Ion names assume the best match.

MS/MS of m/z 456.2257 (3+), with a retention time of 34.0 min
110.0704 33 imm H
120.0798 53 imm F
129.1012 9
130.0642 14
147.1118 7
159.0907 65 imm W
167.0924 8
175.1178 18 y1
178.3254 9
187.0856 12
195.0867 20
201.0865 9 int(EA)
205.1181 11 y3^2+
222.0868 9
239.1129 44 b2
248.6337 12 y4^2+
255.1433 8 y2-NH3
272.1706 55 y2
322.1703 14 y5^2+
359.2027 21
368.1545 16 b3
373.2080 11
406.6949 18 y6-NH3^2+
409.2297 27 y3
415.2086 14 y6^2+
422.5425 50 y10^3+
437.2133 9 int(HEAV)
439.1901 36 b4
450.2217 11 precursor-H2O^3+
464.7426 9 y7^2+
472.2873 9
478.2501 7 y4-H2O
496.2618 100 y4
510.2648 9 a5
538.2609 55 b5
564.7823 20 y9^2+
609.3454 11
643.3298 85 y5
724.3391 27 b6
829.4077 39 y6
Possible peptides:
  THEAVWFSHPR (confidence 99%)
Mods: none
Mass error: -1.9 ppm
Explained intensity: 86%
Bonds covered: 10 of 10
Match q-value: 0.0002
From protein: FGENESH: predicted gene_6.216 protein (FGENESH: predicted gene_6.216, A0A061B553)
Protein positions: 2-12
Species: Rhodotorula toruloides
Order not fixed by the main ion series: none

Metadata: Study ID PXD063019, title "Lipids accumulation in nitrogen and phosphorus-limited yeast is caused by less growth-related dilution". Species listed for the study: Yarrowia lipolytica and Rhodotorula toruloides. The sample: strain: IFO0880; material: cells; method: label-free data-dependent acquisition, Orbitrap Fusion Lumos. Protease used: trypsin. Fragmentation: HCD.